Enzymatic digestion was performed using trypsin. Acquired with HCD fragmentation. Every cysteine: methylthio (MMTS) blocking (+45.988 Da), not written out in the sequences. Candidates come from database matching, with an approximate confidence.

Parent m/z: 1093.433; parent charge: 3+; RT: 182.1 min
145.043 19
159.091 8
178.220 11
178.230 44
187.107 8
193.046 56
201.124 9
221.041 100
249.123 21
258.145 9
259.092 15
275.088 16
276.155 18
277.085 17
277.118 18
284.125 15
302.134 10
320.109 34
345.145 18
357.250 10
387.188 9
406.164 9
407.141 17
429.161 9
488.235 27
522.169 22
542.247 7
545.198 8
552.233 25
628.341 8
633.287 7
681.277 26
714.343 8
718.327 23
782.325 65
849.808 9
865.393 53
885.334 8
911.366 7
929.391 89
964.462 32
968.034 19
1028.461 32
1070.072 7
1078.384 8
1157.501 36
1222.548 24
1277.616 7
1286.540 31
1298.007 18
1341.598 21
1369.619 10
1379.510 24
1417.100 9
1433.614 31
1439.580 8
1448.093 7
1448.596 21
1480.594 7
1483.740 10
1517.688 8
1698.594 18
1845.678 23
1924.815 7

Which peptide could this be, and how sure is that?
CAVSDVEM(ox)QEHYDEFFEEVFTEM(ox)EEK 99%

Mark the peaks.
187.107 int(VS)
193.046 a2
221.041 b2
249.123 int(FT)
258.145 y2-H2O
259.092 int(EE)
276.155 y2
277.085 int(EM(ox))
277.118 int(EF)
284.125 int(VSD-H2O)
302.134 int(VSD)
320.109 b3
387.188 y3-H2O
406.164 int(FEE)
407.141 b4
488.235 y4-CH4SO
522.169 b5
545.198 int(EHYD)
552.233 y4
681.277 y5
718.327 y6-CH4SO
782.325 y6
849.808 b14 2+
865.393 y7-CH4SO
929.391 y7
964.462 y8-CH4SO
1028.461 y8
1157.501 y9
1222.548 y10-CH4SO
1286.540 y10
1369.619 y11-CH4SO
1433.614 y11
1698.594 b14
1845.678 b15